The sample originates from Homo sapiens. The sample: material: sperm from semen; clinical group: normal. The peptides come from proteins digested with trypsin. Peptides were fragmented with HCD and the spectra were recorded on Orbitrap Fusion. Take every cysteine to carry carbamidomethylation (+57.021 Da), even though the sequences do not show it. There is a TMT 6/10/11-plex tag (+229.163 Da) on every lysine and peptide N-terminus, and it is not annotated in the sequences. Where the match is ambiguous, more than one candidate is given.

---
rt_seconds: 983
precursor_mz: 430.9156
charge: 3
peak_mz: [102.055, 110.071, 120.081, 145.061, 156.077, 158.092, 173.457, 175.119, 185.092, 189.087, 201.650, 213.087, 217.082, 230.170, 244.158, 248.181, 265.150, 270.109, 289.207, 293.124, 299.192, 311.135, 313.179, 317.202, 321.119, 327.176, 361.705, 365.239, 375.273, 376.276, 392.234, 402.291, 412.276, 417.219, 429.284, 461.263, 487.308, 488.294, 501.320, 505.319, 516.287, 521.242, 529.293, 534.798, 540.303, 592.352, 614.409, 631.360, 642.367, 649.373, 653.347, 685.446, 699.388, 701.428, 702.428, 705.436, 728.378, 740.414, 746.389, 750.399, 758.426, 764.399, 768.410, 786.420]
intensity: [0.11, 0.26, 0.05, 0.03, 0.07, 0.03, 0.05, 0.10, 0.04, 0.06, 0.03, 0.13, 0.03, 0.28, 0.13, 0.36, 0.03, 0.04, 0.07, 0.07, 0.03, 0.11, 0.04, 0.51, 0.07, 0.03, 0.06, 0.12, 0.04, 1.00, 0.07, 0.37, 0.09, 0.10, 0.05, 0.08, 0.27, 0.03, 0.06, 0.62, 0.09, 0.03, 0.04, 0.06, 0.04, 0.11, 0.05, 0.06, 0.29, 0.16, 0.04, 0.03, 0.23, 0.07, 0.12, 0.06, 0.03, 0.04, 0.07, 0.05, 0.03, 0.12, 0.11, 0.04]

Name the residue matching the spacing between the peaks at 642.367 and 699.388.
Observed difference: 57.021. Matching residue: glycine (G). Residue mass: 57.021.

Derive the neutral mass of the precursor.
1289.725 Da, which is the difference m/z − 1.00728 multiplied by 3.

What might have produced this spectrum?
SIPDGSEK
Confidence: 0.99

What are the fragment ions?
y_1 = 376.276, y_2 = 505.319, y_3 = 592.352, y_4 = 649.373, y_5 = 764.399, b_1 = 317.202, b_4 = 642.367, b_5 = 699.388, b_6 = 786.420, y_2-H2O = 487.308, y_2-NH3 = 488.294, y_2-H2O^2+ = 244.158, y_4-H2O = 631.360, y_5-H2O = 746.389, b_2-H2O = 412.276, b_6-H2O = 768.410, a_1 = 289.207, a_2 = 402.291, a_6 = 758.426, int(GS) = 145.061, int(PD-CO) = 185.092, int(SE-CO) = 189.087, int(PD) = 213.087, int(SE) = 217.082, int(PDG) = 270.109, imm(E) = 102.055, cleaved tag = 230.170

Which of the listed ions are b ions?
b1, b4, b5 and b6.

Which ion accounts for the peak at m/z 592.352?
The ion y_3 gives the peak at m/z 592.352; it corresponds to the last 3 residues (SEK), charge 1+.

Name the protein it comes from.
Hexokinase-1 (HK1, P19367), residues 70 to 77.

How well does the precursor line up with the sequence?
Calculated m/z: 430.9150; error: +1.3 ppm.